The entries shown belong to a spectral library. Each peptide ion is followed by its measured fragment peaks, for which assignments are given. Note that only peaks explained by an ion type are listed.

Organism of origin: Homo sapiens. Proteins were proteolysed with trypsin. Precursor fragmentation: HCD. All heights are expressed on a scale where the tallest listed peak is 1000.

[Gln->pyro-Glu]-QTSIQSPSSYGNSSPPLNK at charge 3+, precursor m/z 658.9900
- (568.349 1000) "y(5)"
- (385.210 409) "a(4)"
- (655.382 284) "y(6)"
- (471.297 269) "y(4)"
- (136.076 256) "Y immonium"
- (395.192 234) "b(4)-H2O"
- (261.157 198) "y(2)"
- (413.205 184) "b(4)"
- (913.486 178) "y(9)"
- (185.093 166) "a(2)"
- (129.103 158) "y(1)-H2O"
- (742.416 155) "y(7)"
- (551.327 141) "y(5)-NH3"
- (628.299 113) "b(6)"
- (422.242 109) "int(PPLN)"
- (147.114 94) "y(1)"
- (308.200 85) "int(PPL)"
- (195.078 76) "b(2)-H2O"
- (244.131 71) "y(2)-NH3"
- (130.087 71) "y(1)-NH3"
- (282.111 65) "b(3)-H2O"
- (325.189 43) "int(PLN)"
- (1076.538 42) "y(10)"
- (272.126 42) "a(3)"
Conf.: 99%

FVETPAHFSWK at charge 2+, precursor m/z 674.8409
- (219.151 1000) "a(2)"
- (120.082 805) "F immonium"
- (247.145 294) "b(2)"
- (872.444 251) "y(7)"
- (567.299 206) "y(4)"
- (704.355 137) "y(5)"
- (1102.526 119) "y(9)"
- (1084.525 107) "y(9)-H2O"
- (420.225 96) "y(3)"
- (110.072 91) "H immonium"
- (129.103 57) "y(1)-H2O"
- (285.136 57) "int(HF)"
- (973.496 57) "y(8)"
- (147.113 56) "y(1)"
- (726.340 51) "int(PAHFSW)"
- (376.189 48) "b(3)"
- (453.225 45) "int(PAHF)"
- (130.087 36) "y(1)-NH3"
- (540.258 33) "int(PAHFS)"
- (854.431 31) "y(7)-H2O"
- (209.105 24) "int(AH)"
- (159.093 20) "W immonium"
Conf.: 99%